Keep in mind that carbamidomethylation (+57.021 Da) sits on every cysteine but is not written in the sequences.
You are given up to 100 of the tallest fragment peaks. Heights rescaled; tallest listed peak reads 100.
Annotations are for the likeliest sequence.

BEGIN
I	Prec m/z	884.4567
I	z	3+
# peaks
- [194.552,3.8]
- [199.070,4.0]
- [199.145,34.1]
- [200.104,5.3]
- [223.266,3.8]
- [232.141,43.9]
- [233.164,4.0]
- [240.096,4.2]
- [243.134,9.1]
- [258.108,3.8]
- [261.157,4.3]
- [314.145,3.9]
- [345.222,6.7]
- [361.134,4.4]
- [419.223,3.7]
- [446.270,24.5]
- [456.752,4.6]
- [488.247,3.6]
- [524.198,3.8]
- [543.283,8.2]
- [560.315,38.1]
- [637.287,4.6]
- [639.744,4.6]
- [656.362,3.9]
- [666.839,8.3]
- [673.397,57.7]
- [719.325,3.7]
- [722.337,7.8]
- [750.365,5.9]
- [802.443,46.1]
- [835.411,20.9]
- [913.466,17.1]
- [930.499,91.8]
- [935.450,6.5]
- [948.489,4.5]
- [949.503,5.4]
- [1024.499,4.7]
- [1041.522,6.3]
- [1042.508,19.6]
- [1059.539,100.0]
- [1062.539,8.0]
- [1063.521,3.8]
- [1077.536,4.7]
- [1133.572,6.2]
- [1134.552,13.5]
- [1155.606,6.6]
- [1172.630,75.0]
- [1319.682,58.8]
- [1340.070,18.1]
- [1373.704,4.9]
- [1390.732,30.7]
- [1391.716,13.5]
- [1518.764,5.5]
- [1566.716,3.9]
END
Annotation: y2 = 232.141; y3 = 345.222; y4 = 446.270; y5 = 560.315; y6 = 673.397; y7 = 802.443; y8 = 930.499; y9 = 1059.539; y10 = 1172.630; y11 = 1319.682; y12 = 1390.732; y13 = 1518.764; b2 = 199.145; b4 = 419.223; b7 = 722.337; b8 = 835.411; b9 = 948.489; b10 = 1062.539; b11 = 1133.572; y5-17 = 543.283; y6-17 = 656.362; y8-17 = 913.466; y8-18^2 = 456.752; y9-18 = 1041.522; y9-17 = 1042.508; y10-17 = 1155.606; y12-17 = 1373.704; b5-18 = 488.247; int(AQ) = 200.104; int(FL-28) = 233.164; int(EQ-18) = 240.096; int(LE) = 243.134; int(EQ) = 258.108; int(FL) = 261.157; int(NAQ) = 314.145; int(GSTD) = 361.134
Candidate sequences:
1. VVYGSTDLLNAQAFLEQELNTLGR [99%]
Modifications: none
Cleavages seen: 18 of 23
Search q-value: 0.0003

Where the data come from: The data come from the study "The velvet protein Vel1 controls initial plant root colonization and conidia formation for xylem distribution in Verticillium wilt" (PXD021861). The sample derives from Verticillium dahliae JR2. Recorded for this sample: strain: JR2; material: mycelium; medium: potato dextrose medium; time: 72 h growth; extract: GFP-Trap affinity pull-down. For digestion, trypsin was used. What were the spectra measured on? Q Exactive HF. Note that fragments of known charge are reported as if singly charged.